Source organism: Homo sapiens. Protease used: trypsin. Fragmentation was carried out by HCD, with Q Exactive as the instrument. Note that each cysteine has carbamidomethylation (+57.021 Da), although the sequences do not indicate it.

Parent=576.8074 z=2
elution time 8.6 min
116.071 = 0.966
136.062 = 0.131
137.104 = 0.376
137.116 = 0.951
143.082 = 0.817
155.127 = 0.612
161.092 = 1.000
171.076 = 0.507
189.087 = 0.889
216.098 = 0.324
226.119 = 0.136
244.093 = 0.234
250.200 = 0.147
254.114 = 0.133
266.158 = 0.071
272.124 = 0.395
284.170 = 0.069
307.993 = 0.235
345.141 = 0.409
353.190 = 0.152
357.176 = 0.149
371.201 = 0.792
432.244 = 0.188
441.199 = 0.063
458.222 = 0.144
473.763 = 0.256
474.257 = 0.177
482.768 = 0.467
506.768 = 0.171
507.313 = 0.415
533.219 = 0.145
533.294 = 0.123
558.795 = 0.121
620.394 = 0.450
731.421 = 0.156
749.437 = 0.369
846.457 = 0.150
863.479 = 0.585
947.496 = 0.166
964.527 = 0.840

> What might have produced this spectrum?
STTNELK(+8.01)SEK(+8.01) (near certain)

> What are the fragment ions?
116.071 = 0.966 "n/a"
136.062 = 0.131 "n/a"
137.104 = 0.376 "n/a"
137.116 = 0.951 "y1-H2O"
143.082 = 0.817 "n/a"
155.127 = 0.612 "y1"
161.092 = 1.000 "a2"
171.076 = 0.507 "b2-H2O"
189.087 = 0.889 "b2"
216.098 = 0.324 "internal TN"
226.119 = 0.136 "n/a"
244.093 = 0.234 "internal NE"
250.200 = 0.147 "internal LK(+8.01)"
254.114 = 0.133 "n/a"
266.158 = 0.071 "y2-H2O"
272.124 = 0.395 "b3-H2O"
284.170 = 0.069 "y2"
307.993 = 0.235 "n/a"
345.141 = 0.409 "internal TNE"
353.190 = 0.152 "y3-H2O"
357.176 = 0.149 "internal NEL"
371.201 = 0.792 "y3"
432.244 = 0.188 "y7^2"
441.199 = 0.063 "n/a"
458.222 = 0.144 "internal TNEL"
473.763 = 0.256 "y8-H2O^2"
474.257 = 0.177 "y8-NH3^2"
482.768 = 0.467 "y8^2"
506.768 = 0.171 "n/a"
507.313 = 0.415 "y4"
533.219 = 0.145 "b5"
533.294 = 0.123 "y9^2"
558.795 = 0.121 "n/a"
620.394 = 0.450 "y5"
731.421 = 0.156 "y6-H2O"
749.437 = 0.369 "y6"
846.457 = 0.150 "y7-NH3"
863.479 = 0.585 "y7"
947.496 = 0.166 "y8-NH3"
964.527 = 0.840 "y8"

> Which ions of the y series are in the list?
y1, y2, y3, y4, y5, y6, y7, y8 and y9.